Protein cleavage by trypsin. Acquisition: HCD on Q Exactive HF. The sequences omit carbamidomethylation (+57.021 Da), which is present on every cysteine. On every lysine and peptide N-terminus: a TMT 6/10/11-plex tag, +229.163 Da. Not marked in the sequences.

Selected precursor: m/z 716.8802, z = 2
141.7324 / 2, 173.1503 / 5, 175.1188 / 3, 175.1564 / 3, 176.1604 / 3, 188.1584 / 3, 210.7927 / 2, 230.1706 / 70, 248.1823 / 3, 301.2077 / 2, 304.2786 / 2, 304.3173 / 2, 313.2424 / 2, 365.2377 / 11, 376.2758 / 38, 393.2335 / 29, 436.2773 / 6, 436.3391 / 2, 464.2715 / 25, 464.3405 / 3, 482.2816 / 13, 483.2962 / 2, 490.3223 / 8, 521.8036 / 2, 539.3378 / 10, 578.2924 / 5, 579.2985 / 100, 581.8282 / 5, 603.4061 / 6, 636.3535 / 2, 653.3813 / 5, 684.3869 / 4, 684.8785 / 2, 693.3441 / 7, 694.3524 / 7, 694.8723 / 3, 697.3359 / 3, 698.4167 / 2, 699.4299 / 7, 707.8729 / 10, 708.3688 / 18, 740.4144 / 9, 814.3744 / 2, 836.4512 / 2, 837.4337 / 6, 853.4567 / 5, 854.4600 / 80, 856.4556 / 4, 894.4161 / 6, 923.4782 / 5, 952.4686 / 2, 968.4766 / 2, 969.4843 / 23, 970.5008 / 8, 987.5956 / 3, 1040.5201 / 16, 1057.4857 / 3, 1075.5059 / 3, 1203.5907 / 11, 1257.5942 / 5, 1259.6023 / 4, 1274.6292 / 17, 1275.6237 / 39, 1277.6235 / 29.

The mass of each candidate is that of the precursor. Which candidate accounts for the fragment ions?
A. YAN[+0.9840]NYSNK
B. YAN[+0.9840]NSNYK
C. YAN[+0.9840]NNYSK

Option B: YAN[+0.9840]NSNYK.

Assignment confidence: confident, 99%
Annotated peaks: {"230.1706": "cleaved tag", "365.2377": "a1", "376.2758": "y1", "393.2335": "b1", "436.2773": "a2", "464.2715": "b2", "539.3378": "y2", "579.2985": "b3", "636.3535": "y3-NH3", "653.3813": "y3", "693.3441": "b4", "707.8729": "precursor-H2O 2+", "708.3688": "precursor-NH3 2+", "740.4144": "y4", "836.4512": "y5-H2O", "837.4337": "y5-NH3", "854.4600": "y5", "894.4161": "b6", "969.4843": "y6", "1040.5201": "y7", "1057.4857": "b7"}